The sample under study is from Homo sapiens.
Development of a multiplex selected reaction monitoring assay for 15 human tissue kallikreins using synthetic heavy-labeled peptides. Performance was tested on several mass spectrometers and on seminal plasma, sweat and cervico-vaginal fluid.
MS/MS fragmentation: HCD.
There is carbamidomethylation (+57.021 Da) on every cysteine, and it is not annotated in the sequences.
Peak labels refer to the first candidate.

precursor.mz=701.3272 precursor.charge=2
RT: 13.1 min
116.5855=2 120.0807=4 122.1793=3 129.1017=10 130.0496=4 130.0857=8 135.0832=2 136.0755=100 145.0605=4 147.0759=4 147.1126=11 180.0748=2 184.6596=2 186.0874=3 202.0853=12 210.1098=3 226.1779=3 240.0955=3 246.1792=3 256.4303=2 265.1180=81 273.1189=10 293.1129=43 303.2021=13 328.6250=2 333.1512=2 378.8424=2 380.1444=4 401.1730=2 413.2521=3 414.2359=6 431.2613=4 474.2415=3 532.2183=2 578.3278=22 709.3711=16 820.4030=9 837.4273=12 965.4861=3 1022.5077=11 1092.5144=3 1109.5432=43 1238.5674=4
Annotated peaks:
  136.0755 Y immonium
  265.1180 a2
  293.1129 b2
  1109.5432 y10
  578.3278 y5
  709.3711 y6
  303.2021 y3
  837.4273 y7
  147.1126 y1
  1022.5077 y9
  273.1189 int. SGQ
  129.1017 y1-H2O
  820.4030 y7-NH3
  130.0857 y1-NH3
  414.2359 y4-NH3
  380.1444 b3
  431.2613 y4
  145.0605 int. SG
  120.0807 F immonium
  965.4861 y8
  186.0874 int. GQ
  246.1792 y2
  413.2521 y4-H2O
  1092.5144 y10-NH3
Assignment: YESGQQMFQGVK
Chance of being right: 99%
Other contenders: none close
PTMs: none
Chemical formula: C61H92N16O20S
Theoretical neutral mass: 1400.6395 Da
Matched intensity: 88%
Bond coverage: 10 of 11
Species: Homo sapiens
Order taken from the database: Y1-E2